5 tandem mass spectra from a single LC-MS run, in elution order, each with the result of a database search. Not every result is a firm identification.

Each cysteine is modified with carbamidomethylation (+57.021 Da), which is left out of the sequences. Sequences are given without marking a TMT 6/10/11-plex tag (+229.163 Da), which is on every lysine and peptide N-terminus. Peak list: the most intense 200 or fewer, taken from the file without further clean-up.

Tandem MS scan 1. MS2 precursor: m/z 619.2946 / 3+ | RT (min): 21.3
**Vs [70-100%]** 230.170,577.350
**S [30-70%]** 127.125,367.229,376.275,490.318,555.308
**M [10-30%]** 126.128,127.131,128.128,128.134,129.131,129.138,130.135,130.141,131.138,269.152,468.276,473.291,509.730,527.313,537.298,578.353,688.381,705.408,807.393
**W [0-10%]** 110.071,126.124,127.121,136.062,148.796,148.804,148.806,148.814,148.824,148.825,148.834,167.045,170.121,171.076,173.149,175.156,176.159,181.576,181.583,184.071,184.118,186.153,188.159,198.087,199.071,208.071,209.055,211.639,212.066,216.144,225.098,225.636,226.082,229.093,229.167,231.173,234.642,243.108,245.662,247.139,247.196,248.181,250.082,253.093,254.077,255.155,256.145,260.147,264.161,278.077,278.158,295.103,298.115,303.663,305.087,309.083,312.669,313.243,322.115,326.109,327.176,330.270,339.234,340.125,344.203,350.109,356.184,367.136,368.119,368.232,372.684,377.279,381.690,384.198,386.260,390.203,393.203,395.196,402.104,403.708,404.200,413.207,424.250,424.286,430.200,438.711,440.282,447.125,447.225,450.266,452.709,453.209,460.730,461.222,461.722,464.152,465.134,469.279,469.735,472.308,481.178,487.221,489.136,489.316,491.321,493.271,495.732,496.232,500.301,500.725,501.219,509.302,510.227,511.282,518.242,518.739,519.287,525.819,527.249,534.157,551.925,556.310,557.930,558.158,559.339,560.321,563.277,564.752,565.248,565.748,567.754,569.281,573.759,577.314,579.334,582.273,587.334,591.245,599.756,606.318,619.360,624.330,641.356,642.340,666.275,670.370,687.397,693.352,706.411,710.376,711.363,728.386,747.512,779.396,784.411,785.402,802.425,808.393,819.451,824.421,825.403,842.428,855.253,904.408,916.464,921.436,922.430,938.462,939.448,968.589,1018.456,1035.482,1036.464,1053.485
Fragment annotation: 376.28 = y1 +K, 490.32 = y2 +N, 245.66 = y2(2+), 577.35 = y3 +S, 705.41 = y4 +Q, 819.45 = y5 +N, 367.23 = b1 +H, 184.12 = b1(2+), 468.28 = b2 +T, 234.64 = b2(2+), 555.31 = b3 +S, 278.16 = b3(2+), 642.34 = b4 +S, 472.31 = y2-18, 473.29 = y2-17, 559.34 = y3-18, 560.32 = y3-17, 687.40 = y4-18, 688.38 = y4-17, 344.20 = y4-18(2+), 802.43 = y5-17, 916.46 = y6-17, 450.27 = b2-18, 225.64 = b2-18(2+), 537.30 = b3-18, 269.15 = b3-18(2+), 624.33 = b4-18, 312.67 = b4-18(2+), 711.36 = b5-98, 356.18 = b5-98(2+), 825.40 = b6-98, 413.21 = b6-98(2+), 939.45 = b7-98, 1053.49 = b8-98, 527.25 = b8-98(2+), 339.23 = a1, 440.28 = a2, 527.31 = a3, 229.09 = internal NN, 243.11 = internal NQ, 110.07 = immonium H, 230.17 = intact tag, 126.12 = reporter ion, 126.13 = reporter ion, 127.12 = reporter ion, 127.13 = reporter ion, 127.13 = reporter ion, 128.13 = reporter ion, 128.13 = reporter ion, 129.13 = reporter ion, 129.14 = reporter ion, 130.14 = reporter ion, 130.14 = reporter ion, 131.14 = reporter ion, 231.17 = intact tag isotope, 368.23 = b1 isotope, 377.28 = y1 isotope, 469.28 = b2 isotope, 491.32 = y2 isotope, 556.31 = b3 isotope, 578.35 = y3 isotope, 706.41 = y4 isotope
Proposed peptide: HTSSS(ph)NNNQSNK (80%) / HTSS(ph)SNNNQSNK (15%)
Same sequence; the site is what is uncertain.
Protein match: Myosin F, putative (PF3D7_1329100, Q8IE50)
Protein positions: 604-615

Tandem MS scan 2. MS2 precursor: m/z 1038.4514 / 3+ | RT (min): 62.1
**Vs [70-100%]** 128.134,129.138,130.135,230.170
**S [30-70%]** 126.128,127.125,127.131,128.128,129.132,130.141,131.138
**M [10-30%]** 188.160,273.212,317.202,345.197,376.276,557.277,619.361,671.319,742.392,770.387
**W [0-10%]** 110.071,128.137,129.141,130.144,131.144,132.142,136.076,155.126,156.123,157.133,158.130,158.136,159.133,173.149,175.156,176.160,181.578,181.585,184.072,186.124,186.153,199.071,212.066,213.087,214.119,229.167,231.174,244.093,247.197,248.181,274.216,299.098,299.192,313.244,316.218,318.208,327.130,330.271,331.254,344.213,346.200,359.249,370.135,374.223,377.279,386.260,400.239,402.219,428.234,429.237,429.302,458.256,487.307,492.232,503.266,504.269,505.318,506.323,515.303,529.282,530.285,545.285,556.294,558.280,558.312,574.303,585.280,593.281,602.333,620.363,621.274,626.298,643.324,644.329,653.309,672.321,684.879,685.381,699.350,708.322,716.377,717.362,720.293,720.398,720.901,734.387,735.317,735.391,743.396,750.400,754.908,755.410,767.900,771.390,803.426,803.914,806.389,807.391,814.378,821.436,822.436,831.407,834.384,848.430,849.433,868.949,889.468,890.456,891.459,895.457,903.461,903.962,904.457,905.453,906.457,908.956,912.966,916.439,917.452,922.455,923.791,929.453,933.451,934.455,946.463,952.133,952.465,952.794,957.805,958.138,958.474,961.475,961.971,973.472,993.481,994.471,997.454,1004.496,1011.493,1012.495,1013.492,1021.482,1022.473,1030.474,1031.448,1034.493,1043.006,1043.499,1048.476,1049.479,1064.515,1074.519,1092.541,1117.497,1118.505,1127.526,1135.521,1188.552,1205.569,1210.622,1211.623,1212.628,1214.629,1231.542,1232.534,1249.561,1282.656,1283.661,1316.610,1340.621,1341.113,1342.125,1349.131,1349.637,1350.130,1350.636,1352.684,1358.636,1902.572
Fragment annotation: 376.28 = y1 +K, 505.32 = y2 +E, 619.36 = y3 +N, 734.39 = y4 +D, 848.43 = y5 +N, 1011.49 = y6 +Y, 684.88 = y7(2+) +K, 720.40 = y8(2+) +A, 345.20 = b1 +D, 492.23 = b2 +M(ox), 621.27 = b3 +E, 735.32 = b4 +N, 834.38 = b5 +V, 997.45 = b6 +Y, 359.25 = y1-17, 487.31 = y2-18, 602.33 = y3-17, 716.38 = y4-18, 717.36 = y4-17, 831.41 = y5-17, 993.48 = y6-18, 994.47 = y6-17, 754.91 = y9-98(2+), 868.95 = y11-98(2+), 428.23 = b2-64, 557.28 = b3-64, 671.32 = b4-64, 770.39 = b5-64, 933.45 = b6-64, 1048.48 = b7-64, 317.20 = a1, 593.28 = a3, 806.39 = a5, 750.40 = internal KYND, 136.08 = immonium Y, 230.17 = intact tag, 126.13 = reporter ion, 127.13 = reporter ion, 127.13 = reporter ion, 128.13 = reporter ion, 128.13 = reporter ion, 128.14 = reporter ion, 129.13 = reporter ion, 129.14 = reporter ion, 129.14 = reporter ion, 130.14 = reporter ion, 130.14 = reporter ion, 130.14 = reporter ion, 131.14 = reporter ion, 131.14 = reporter ion, 132.14 = reporter ion isotope, 231.17 = intact tag isotope, 318.21 = a1 isotope, 346.20 = b1 isotope, 377.28 = y1 isotope, 429.24 = b2-64 isotope, 506.32 = y2 isotope, 558.28 = b3-64 isotope, 620.36 = y3 isotope, 672.32 = b4-64 isotope, 685.38 = y7(2+) isotope, 720.90 = y8(2+) isotope, 735.39 = y4 isotope, 755.41 = y9-98(2+) isotope, 771.39 = b5-64 isotope, 807.39 = a5 isotope, 849.43 = y5 isotope, 934.46 = b6-64 isotope, 1012.50 = y6 isotope, 1013.49 = y6 2nd isotope, 1049.48 = b7-64 isotope
Proposed peptide: DM(ox)ENVYDS(ph)NNS(ph)AKYNDNEK (85%) / DM(ox)ENVY(ph)DSNNS(ph)AKYNDNEK (10%)
Same sequence; the site is what is uncertain.
Calculated mass: 3112.3342 Da
Error: -0.6 ppm
Share of listed intensity explained: 80%
Protein match: Chloroquine resistance marker protein (PF3D7_1343800, C0H5G6)
Protein positions: 5744-5762
Residues whose order the peaks leave open: D7-S11

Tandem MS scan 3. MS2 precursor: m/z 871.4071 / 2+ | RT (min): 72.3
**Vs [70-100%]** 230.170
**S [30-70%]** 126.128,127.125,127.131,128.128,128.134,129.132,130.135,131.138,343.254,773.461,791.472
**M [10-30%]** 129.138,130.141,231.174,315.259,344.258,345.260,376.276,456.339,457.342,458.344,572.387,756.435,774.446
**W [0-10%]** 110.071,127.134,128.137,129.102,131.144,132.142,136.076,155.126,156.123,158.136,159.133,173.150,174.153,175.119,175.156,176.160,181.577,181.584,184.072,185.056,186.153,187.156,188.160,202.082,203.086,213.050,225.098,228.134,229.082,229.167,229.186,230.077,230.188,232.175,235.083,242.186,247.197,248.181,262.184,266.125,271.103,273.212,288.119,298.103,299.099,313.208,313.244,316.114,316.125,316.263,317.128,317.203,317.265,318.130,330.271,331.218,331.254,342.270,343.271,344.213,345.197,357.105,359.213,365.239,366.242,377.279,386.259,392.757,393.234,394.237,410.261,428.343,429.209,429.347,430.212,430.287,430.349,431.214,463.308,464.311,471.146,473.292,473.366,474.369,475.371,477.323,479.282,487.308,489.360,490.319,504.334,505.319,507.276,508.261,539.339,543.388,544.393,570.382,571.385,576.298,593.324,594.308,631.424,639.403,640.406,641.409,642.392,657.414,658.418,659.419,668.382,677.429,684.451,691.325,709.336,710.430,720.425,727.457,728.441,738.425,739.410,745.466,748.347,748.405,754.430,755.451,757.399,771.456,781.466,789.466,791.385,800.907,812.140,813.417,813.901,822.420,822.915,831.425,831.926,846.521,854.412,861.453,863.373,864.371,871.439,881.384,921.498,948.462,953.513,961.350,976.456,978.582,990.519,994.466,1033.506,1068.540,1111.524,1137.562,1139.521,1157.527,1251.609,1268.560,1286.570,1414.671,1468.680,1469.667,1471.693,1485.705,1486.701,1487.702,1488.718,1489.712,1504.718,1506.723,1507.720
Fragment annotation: 376.28 = y1 +K, 505.32 = y2 +E, 668.38 = y3 +Y, 781.47 = y4 +L, 953.51 = y6 +GD, 1068.54 = y7 +D, 393.23 = b1 +Y, 507.28 = b2 +N, 961.35 = b6, 487.31 = y2-18, 1137.56 = y8-98, 1251.61 = y9-98, 576.30 = b3-98, 691.33 = b4-98, 748.35 = b5-98, 863.37 = b6-98, 976.46 = b7-98, 1139.52 = b8-98, 1268.56 = b9-98, 365.24 = a1, 479.28 = a2, 822.42 = parent-98(2+), 136.08 = immonium Y, 230.17 = intact tag, 126.13 = reporter ion, 127.13 = reporter ion, 127.13 = reporter ion, 127.13 = reporter ion, 128.13 = reporter ion, 128.13 = reporter ion, 128.14 = reporter ion, 129.13 = reporter ion, 129.14 = reporter ion, 130.14 = reporter ion, 130.14 = reporter ion, 131.14 = reporter ion, 131.14 = reporter ion, 132.14 = reporter ion isotope, 231.17 = intact tag isotope, 232.18 = intact tag 2nd isotope, 366.24 = a1 isotope, 377.28 = y1 isotope, 394.24 = b1 isotope, 822.92 = parent-98(2+) isotope, 864.37 = b6-98 isotope
Proposed peptide: YNS(ph)DGDLYEK (99%)
Calculated mass: 1740.8013 Da
Error: -1.0 ppm
Share of listed intensity explained: 54%
Protein match: Zinc finger protein, putative (PF3D7_0420000, Q8I1N9)
Protein positions: 452-461
Residues whose order the peaks leave open: G5-D6

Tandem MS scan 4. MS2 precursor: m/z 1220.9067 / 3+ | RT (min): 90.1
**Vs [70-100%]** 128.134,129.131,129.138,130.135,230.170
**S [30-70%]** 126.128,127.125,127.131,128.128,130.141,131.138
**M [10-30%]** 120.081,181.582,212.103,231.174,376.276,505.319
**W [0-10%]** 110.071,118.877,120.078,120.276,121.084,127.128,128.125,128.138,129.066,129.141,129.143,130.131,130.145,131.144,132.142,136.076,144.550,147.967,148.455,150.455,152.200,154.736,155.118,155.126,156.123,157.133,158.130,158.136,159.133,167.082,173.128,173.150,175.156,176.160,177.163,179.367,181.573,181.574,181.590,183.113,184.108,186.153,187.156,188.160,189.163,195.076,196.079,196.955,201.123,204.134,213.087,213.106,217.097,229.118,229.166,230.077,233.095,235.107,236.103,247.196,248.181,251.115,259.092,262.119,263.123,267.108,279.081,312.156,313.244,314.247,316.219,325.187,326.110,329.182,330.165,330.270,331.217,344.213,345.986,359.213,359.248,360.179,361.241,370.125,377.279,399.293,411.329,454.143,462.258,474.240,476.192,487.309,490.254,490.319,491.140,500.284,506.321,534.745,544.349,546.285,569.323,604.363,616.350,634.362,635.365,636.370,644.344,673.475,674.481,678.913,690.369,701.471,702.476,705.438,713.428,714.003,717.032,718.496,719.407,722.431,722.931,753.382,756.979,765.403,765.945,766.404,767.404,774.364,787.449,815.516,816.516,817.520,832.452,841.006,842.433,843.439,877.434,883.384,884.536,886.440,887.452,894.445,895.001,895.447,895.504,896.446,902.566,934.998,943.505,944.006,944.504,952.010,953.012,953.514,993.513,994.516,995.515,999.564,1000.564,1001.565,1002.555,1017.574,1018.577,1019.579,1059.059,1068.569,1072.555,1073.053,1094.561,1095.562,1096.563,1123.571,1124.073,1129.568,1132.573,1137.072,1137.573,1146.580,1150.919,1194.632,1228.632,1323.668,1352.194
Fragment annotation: 376.28 = y1 +K, 505.32 = y2 +E, 634.36 = y3 +E, 765.40 = y4 +M, 894.45 = y5 +E, 993.51 = y6 +V, 1094.56 = y7 +T, 344.21 = b1 +N, 701.47 = b2 +K, 815.52 = b3 +N, 359.25 = y1-17, 487.31 = y2-18, 616.35 = y3-18, 884.54 = b4-98, 999.56 = b5-98, 500.28 = b5-98(2+), 678.91 = b6-98(2+), 722.43 = b7-98(2+), 316.22 = a1, 673.48 = a2, 312.16 = internal EVT-18, 330.17 = internal EVT, 230.17 = intact tag, 126.13 = reporter ion, 127.13 = reporter ion, 127.13 = reporter ion, 127.13 = reporter ion, 128.13 = reporter ion, 128.13 = reporter ion, 128.13 = reporter ion, 128.14 = reporter ion, 129.13 = reporter ion, 129.14 = reporter ion, 129.14 = reporter ion, 129.14 = reporter ion, 130.13 = reporter ion, 130.14 = reporter ion, 130.14 = reporter ion, 130.15 = reporter ion, 131.14 = reporter ion, 131.14 = reporter ion, 132.14 = reporter ion isotope, 231.17 = intact tag isotope, 377.28 = y1 isotope, 506.32 = y2 isotope, 635.37 = y3 isotope, 636.37 = y3 2nd isotope, 702.48 = b2 isotope, 722.93 = b7-98(2+) isotope, 766.40 = y4 isotope, 767.40 = y4 2nd isotope, 816.52 = b3 isotope, 817.52 = b3 2nd isotope, 895.45 = y5 isotope, 896.45 = y5 2nd isotope, 994.52 = y6 isotope, 995.52 = y6 2nd isotope, 1000.56 = b5-98 isotope, 1001.57 = b5-98 2nd isotope, 1095.56 = y7 isotope, 1096.56 = y7 2nd isotope
Proposed peptide: NKNS(ph)DKSET(ph)NDEEEVTVEMEEK (40%) / NKNS(ph)DKSETNDEEEVT(ph)VEMEEK (25%) / NKNS(ph)DKS(ph)ETNDEEEVTVEMEEK (10%) / NKNSDKS(ph)ET(ph)NDEEEVTVEMEEK (10%)
Same sequence; the site is what is uncertain.
Protein match: Uncharacterized protein (PF3D7_0822900, Q8IB63)
Protein positions: 215-236

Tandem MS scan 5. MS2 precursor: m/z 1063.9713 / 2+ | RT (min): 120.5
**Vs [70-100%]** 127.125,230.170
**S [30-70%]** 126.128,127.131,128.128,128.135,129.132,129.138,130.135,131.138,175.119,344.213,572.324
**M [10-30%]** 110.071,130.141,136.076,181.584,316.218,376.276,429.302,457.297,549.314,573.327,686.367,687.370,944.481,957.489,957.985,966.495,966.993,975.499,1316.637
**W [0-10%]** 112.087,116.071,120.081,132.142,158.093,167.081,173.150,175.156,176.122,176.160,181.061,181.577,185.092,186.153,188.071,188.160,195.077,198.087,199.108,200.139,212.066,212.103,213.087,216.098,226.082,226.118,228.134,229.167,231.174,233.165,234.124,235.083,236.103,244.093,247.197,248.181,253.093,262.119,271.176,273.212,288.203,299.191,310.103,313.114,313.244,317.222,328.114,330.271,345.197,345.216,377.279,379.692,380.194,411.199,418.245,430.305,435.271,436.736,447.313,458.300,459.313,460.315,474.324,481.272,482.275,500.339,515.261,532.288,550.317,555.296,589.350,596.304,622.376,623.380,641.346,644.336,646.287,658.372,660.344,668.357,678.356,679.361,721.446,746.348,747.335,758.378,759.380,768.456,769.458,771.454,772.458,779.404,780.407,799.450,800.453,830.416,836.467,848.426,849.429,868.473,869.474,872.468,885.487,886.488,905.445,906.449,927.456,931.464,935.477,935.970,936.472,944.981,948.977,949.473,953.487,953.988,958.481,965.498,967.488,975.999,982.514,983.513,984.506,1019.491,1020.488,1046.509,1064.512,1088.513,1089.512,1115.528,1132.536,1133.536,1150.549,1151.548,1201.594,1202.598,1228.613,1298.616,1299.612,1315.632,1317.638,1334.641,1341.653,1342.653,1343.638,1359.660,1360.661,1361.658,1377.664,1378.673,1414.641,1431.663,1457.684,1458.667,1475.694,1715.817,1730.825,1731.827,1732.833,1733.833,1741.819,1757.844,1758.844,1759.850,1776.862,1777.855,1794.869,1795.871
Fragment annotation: 175.12 = y1 +R, 288.20 = y2 +L, 435.27 = y3 +F, 549.31 = y4 +N, 678.36 = y5 +E, 779.40 = y6 +T, 344.21 = b1 +N, 457.30 = b2 +L, 572.32 = b3 +D, 686.37 = b4 +N, 799.45 = b5 +I, 158.09 = y1-17, 271.18 = y2-17, 418.25 = y3-17, 532.29 = y4-17, 660.34 = y5-18, 848.43 = y7-98, 555.30 = b3-17, 668.36 = b4-18, 868.47 = b6-98, 982.51 = b7-98, 316.22 = a1, 429.30 = a2, 658.37 = a4, 771.45 = a5, 112.09 = immonium R-17, 120.08 = immonium F, 230.17 = intact tag, 126.13 = reporter ion, 127.13 = reporter ion, 127.13 = reporter ion, 128.13 = reporter ion, 128.14 = reporter ion, 129.13 = reporter ion, 129.14 = reporter ion, 130.14 = reporter ion, 130.14 = reporter ion, 131.14 = reporter ion, 132.14 = reporter ion isotope, 176.12 = y1 isotope, 231.17 = intact tag isotope, 317.22 = a1 isotope, 345.22 = b1 isotope, 430.31 = a2 isotope, 458.30 = b2 isotope, 550.32 = y4 isotope, 573.33 = b3 isotope, 687.37 = b4 isotope, 780.41 = y6 isotope, 800.45 = b5 isotope, 849.43 = y7-98 isotope, 869.47 = b6-98 isotope, 983.51 = b7-98 isotope
Proposed peptide: NLDNIS(ph)NTS(ph)TENFLR (45%) / NLDNISNT(ph)S(ph)TENFLR (45%) / NLDNIS(ph)NT(ph)STENFLR (5%)
Same sequence; the site is what is uncertain.
Protein match: Sox C-terminal domain-containing protein (PF3D7_1138000, Q8IHY4)
Protein positions: 1779-1793

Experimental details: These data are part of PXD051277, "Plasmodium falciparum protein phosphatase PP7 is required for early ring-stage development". Taxonomy: Plasmodium falciparum 3D7. Saponin-lysed schizont pellets, urea lysis, LysC/trypsin digestion, TMT10plex labelling and pooling, SMOAC (TiO2 then Fe-NTA) phosphopeptide enrichment, basic reversed-phase fractionation; Orbitrap Eclipse with HCD MS2 or SPS-MS3 acquisition. The proteins were cleaved with trypsin. MS2 spectra: HCD, acquired on Orbitrap Eclipse.